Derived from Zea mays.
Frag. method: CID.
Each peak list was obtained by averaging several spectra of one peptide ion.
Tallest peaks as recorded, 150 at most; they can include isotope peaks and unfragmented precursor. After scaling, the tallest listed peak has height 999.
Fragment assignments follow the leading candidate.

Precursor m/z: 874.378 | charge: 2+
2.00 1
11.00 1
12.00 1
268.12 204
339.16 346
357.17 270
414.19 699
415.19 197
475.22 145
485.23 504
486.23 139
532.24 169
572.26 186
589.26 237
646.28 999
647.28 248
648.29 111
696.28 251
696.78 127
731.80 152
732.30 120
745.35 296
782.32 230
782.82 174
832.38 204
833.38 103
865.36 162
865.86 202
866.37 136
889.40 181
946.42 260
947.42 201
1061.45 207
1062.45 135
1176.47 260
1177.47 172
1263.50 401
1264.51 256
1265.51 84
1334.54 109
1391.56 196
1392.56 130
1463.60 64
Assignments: 475.22 y5, 532.24 y6 +G, 589.26 y7 +G, 646.28 y8 +G, 745.35 y9 +V, 832.38 y10 +S, 889.40 y11 +G, 946.42 y12 +G, 1061.45 y13 +D, 1176.47 y14 +D, 1263.50 y15 +S, 1334.54 y16 +A, 1391.56 y17 +G, 696.28 y17²⁺, 731.80 y18²⁺ +A, 782.32 y19²⁺ +T, 357.17 b4, 414.19 b5 +G, 485.23 b6 +A, 572.26 b7 +S, 268.12 b3-H2O, 339.16 b4-H2O, 865.36 precursor-H2O²⁺, 415.19 b5 isotope, 486.23 b6 isotope, 647.28 y8 isotope, 648.29 y8 2nd isotope, 696.78 y17²⁺ isotope, 732.30 y18²⁺ isotope, 782.82 y19²⁺ isotope, 833.38 y10 isotope, 865.86 precursor-H2O²⁺ isotope, 866.37 precursor-H2O²⁺ 2nd isotope, 947.42 y12 isotope, 1062.45 y13 isotope, 1177.47 y14 isotope, 1264.51 y15 isotope, 1265.51 y15 2nd isotope, 1392.56 y17 isotope
Shortlist: {"(ac)-AATAGASDDGGSVGGGGGGER": "99%"}
Cleavages seen: 15 of 20